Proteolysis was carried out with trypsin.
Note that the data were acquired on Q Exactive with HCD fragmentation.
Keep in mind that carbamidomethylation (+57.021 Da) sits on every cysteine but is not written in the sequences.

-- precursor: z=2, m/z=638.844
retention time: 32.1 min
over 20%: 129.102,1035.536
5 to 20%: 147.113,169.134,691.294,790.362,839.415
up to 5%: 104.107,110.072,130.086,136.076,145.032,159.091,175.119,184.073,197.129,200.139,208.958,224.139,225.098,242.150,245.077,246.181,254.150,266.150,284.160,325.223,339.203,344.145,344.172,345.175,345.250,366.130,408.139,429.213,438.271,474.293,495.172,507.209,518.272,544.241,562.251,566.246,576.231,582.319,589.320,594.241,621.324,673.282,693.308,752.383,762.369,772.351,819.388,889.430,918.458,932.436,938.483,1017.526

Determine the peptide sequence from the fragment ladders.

With m/z 638.844 and charge 2+, the precursor has a neutral mass of 1275.673 Da.

Stepping through the y ions from the C-terminus, beginning from water plus a proton (19.018):
y1 147.113: +128.095 = K
y2 246.181: +99.068 = V
y3 345.250: +99.069 = V
y4 474.293: +129.043 = E
y5 589.320: +115.027 = D
y6 752.383: +163.063 = Y
y7 839.415: +87.032 = S
y8 938.483: +99.068 = V
y9 1035.536: +97.053 = P
Gap between the last y ion and the whole peptide (MH+): 241.14 = perhaps L/I + Q (order unknown)

b series, reading in from the N-terminus, initial value a proton (1.007):
b2 242.150: +241.143 = perhaps L/I + Q (order unknown)
b3 339.203: +97.053 = P
b4 438.271: +99.068 = V
b? 932.436: +494.165 = residues left unassigned
Step from the final b ion to the whole peptide (MH+ - H2O): 326.23 = residues left unassigned

Result: <241.143>PVSYDEVVK, incomplete where a mass is shown.

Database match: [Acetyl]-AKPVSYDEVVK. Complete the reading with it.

- [Acetyl]-AK: calculated 241.143, observed 241.143
Peptide mass: 1275.671 Da (calculated).

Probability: 99%
Peak identities: {"147.113": "y1", "246.181": "y2", "345.250": "y3", "474.293": "y4", "589.320": "y5", "752.383": "y6", "839.415": "y7", "938.483": "y8", "1035.536": "y9", "518.272": "y9++", "582.319": "y10++", "242.150": "b2", "339.203": "b3", "438.271": "b4", "932.436": "b8", "129.102": "y1-H2O", "130.086": "y1-NH3", "1017.526": "y9-H2O", "224.139": "b2-H2O", "254.150": "b5-H2O++", "266.150": "internal PVS-H2O", "284.160": "internal PVS", "325.223": "internal KPV", "344.145": "internal DEV", "366.130": "internal SYD", "408.139": "internal YDE", "495.172": "internal SYDE", "507.209": "internal YDEV", "562.251": "internal PVSYD", "691.294": "internal PVSYDE", "136.076": "Y immonium"}